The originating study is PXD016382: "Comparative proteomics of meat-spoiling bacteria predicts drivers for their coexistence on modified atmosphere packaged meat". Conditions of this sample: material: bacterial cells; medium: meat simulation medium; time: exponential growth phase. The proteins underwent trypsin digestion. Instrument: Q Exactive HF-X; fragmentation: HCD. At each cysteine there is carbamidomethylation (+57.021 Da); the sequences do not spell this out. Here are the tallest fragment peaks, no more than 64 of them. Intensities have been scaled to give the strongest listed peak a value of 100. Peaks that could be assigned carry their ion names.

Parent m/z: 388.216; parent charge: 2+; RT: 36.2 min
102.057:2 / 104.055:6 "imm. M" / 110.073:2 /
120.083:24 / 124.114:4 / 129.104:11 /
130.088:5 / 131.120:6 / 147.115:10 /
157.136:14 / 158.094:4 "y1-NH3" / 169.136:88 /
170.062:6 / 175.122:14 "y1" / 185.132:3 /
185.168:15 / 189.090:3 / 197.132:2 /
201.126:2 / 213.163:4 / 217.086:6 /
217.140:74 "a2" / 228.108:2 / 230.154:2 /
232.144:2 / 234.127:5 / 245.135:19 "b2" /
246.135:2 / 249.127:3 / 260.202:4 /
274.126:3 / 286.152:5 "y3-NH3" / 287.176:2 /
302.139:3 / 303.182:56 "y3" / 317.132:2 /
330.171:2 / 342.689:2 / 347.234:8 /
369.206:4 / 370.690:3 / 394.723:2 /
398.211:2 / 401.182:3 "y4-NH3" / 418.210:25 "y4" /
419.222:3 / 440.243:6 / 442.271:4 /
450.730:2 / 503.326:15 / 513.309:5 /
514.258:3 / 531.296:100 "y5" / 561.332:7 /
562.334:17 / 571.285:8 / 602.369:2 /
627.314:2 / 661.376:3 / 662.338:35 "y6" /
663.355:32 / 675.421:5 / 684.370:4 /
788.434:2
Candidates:
- LMLDGAR - very strong
Modifications: none | Calculated monoisotopic mass: 774.4058 Da | Bonds covered: 5 of 6 | Protein match: Lipid II isoglutaminyl synthase (glutamine-hydrolyzing) subunit MurT (murT, A0A1D2LSK5) | Position in protein: 152-158 | Taxon: Brochothrix thermosphacta | Measured neutral mass: 774.417 Da